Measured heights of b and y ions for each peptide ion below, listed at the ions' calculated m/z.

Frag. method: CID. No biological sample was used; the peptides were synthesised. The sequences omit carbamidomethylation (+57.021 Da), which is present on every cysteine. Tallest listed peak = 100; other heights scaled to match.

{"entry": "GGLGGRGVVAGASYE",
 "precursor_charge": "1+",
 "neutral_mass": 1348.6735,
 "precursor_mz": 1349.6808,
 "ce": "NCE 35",
 "moz": [498.278, 555.300, 597.251, 654.368, 696.320, 753.437, 795.388, 824.474, 852.410, 881.495, 952.532, 1008.511, 1039.564, 1065.532, 1122.554, 1202.628, 1235.638, 1292.659],
 "ab": [39, 4, 2, 7, 6, 17, 2, 26, 5, 17, 21, 19, 21, 23, 33, 100, 39, 10],
 "ion": ["b6", "b7", "y6", "b8", "y7", "b9", "y8", "b10", "y9", "b11", "b12", "y10", "b13", "y11", "y12", "b14", "y13", "y14"]}

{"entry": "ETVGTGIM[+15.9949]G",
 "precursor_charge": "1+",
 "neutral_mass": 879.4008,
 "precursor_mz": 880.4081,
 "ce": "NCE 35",
 "moz": [336.159, 393.180, 488.235, 494.228, 545.257, 551.249, 650.318, 658.341, 751.365, 805.376],
 "ab": [8, 16, 4, 33, 6, 100, 80, 43, 14, 33],
 "ion": ["y3", "y4", "b5", "y5", "b6", "y6", "y7", "b7", "y8", "b8"]}

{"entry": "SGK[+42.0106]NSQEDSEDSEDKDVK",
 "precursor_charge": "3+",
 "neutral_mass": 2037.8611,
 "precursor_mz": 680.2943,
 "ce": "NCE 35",
 "moz": [246.181, 315.166, 361.208, 410.706, 429.209, 468.219, 488.204, 489.303, 516.241, 532.741, 552.726, 576.257, 604.330, 610.239, 633.770, 644.300, 653.755, 698.292, 733.373, 762.321, 773.342, 805.837, 820.405, 862.858, 888.369, 897.351, 935.432, 946.885, 947.911, 975.401, 976.422, 1104.444, 1151.506, 1219.471],
 "ab": [18, 19, 1, 3, 7, 1, 2, 5, 2, 1, 2, 7, 2, 3, 10, 4, 7, 10, 2, 12, 2, 46, 4, 100, 21, 53, 3, 4, 6, 2, 3, 2, 2, 2],
 "ion": ["y2", "b3", "y3", "y7²⁺", "b4", "y8²⁺", "b9²⁺", "y4", "b5", "y9²⁺", "b10²⁺", "y10²⁺", "y5", "b11²⁺", "y11²⁺", "b6", "b12²⁺", "y12²⁺", "y6", "y13²⁺", "b7", "y14²⁺", "y7", "y15²⁺", "b8", "b16²⁺", "y8", "b17²⁺", "y16²⁺", "b9", "y17²⁺", "b10", "y10", "b11"]}

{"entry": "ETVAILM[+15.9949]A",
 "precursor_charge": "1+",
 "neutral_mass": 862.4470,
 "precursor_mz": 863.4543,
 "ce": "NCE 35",
 "moz": [350.174, 401.203, 463.258, 514.287, 534.296, 627.371, 633.364, 734.412, 774.407],
 "ab": [41, 6, 26, 30, 32, 59, 20, 5, 100],
 "ion": ["y3", "b4", "y4", "b5", "y5", "b6", "y6", "y7", "b7"]}

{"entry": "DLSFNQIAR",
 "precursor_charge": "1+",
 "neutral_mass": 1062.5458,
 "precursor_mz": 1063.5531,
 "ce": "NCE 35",
 "moz": [487.299, 577.262, 601.342, 705.320, 748.410, 818.404, 835.442, 889.441, 948.526],
 "ab": [2, 2, 2, 4, 2, 2, 3, 1, 100],
 "ion": ["y4", "b5", "y5", "b6", "y6", "b7", "y7", "b8", "y8"]}